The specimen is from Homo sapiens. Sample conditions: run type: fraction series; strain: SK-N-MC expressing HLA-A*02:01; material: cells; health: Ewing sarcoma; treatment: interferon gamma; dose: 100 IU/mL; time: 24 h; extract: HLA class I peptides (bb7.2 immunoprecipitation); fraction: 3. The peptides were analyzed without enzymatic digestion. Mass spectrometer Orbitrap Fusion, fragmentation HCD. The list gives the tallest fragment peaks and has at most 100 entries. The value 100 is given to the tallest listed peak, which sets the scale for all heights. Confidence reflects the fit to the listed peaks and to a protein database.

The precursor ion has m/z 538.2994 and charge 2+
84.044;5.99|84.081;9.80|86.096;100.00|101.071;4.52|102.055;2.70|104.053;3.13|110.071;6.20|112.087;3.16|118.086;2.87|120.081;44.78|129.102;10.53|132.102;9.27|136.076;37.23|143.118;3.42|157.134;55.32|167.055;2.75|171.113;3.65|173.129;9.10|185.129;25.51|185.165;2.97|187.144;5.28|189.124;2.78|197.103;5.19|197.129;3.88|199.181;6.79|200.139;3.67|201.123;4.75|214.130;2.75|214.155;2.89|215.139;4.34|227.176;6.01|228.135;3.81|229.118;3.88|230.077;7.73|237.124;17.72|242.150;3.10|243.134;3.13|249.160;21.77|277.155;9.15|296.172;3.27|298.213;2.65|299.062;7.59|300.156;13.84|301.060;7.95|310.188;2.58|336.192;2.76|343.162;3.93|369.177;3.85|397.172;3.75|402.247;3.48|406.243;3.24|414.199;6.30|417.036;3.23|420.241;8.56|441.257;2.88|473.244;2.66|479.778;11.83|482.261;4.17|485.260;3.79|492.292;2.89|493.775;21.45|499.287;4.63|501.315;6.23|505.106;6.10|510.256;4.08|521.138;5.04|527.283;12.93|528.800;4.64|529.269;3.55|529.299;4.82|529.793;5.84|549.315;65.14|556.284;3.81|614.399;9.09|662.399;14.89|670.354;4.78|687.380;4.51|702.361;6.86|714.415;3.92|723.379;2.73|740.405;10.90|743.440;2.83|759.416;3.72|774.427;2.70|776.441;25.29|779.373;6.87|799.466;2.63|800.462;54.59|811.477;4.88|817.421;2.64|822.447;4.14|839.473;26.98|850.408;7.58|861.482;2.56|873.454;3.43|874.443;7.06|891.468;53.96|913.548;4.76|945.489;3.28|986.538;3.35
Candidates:
1. ALDNIGRVFA 99%
Mods: none | Theoretical neutral mass: 1074.5822 Da | Precursor mass error: +1.9 ppm | Backbone bonds with an ion: 8 of 9 | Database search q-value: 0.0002 | Source protein: Outer dynein arm-docking complex subunit 4 (ODAD4, Q96NG3) | Protein's organism: Homo sapiens | Order taken from the database: A1-L2
Assignments:
- L/I immonium, 86.096
- y5, 549.315
- a2, 157.134
- y8, 891.468
- F immonium, 120.081
- b8, 839.473
- b2, 185.129
- y7, 776.441
- b9 2+, 493.775
- y2, 237.124
- y6, 662.399
- b3, 300.156
- b5, 527.283
- b7, 740.405
- b8 2+, 420.241
- internal DN, 230.077
- y8-NH3, 874.443
- b4, 414.199
- a8, 811.477
- prec-H2O 2+, 529.299
- internal LD-CO, 201.123
- a5, 499.287
- b8-NH3, 822.447
- b5-NH3, 510.256
- internal LDN, 343.162
- internal LD, 229.118
- internal NI, 228.135
- b9-NH3 2+, 485.260
- b4-NH3, 397.172
- y7-NH3, 759.416
- internal NI-CO, 200.139
- internal IG, 171.113
- y8-H2O, 873.454
- internal IG-CO, 143.118
- b9, 986.538
- R-NH3 immonium, 112.087
- y4, 492.292
- internal NIGR, 441.257
- y3, 336.192
- internal GR, 214.130
- b7-NH3, 723.379
Probable co-eluting peptide: YLGEIVRNI/2 at m/z 538.81, with y1 132.102, b2 277.155, y3 402.247, y4 501.315, y5 614.399, y6 743.440, y7 800.462, y8 913.548